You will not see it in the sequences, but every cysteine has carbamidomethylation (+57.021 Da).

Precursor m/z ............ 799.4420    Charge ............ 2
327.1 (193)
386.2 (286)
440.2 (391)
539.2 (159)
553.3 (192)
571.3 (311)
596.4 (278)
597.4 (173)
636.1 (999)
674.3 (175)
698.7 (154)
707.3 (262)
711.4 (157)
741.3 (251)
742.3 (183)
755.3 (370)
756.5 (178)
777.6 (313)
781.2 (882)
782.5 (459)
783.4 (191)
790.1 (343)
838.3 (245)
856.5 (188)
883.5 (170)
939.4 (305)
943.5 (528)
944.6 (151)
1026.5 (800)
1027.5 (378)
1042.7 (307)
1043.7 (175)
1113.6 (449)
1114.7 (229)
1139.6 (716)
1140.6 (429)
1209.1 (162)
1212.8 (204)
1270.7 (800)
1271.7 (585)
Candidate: NSALVAVSTGLLHGMK, 0.90
Modifications: none
Theoretical neutral mass: 1596.8658 Da
Error: +2.3 ppm
Neutral mass: 1596.869 Da
Order not fixed by the main ion series: N1-L4, G10-K16
Fragment matches: 943.5 [y9], 1113.6 [y11], 755.3 [y7], 1042.7 [y10], 386.2 [b4], 1114.7 [y11 M+1], 1212.8 [y12], 856.5 [y8], 756.5 [y7 M+1], 1043.7 [y10 M+1], 883.5 [b10-NH3], 539.2 [b6-NH3], 944.6 [y9 M+1]

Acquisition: In terms of species, the sample is from Myxococcus xanthus DK 1622. Experimental condition: strain: DK1622; material: colony cells from interaction zone; medium: CTT agar (1.5%); pairing: wild type with wild type (non-boundary); genotype: wild type. Proteolysis: trypsin. Measured on LTQ Orbitrap Velos (CID). The fragment scans are low resolution (about ±0.5 m/z).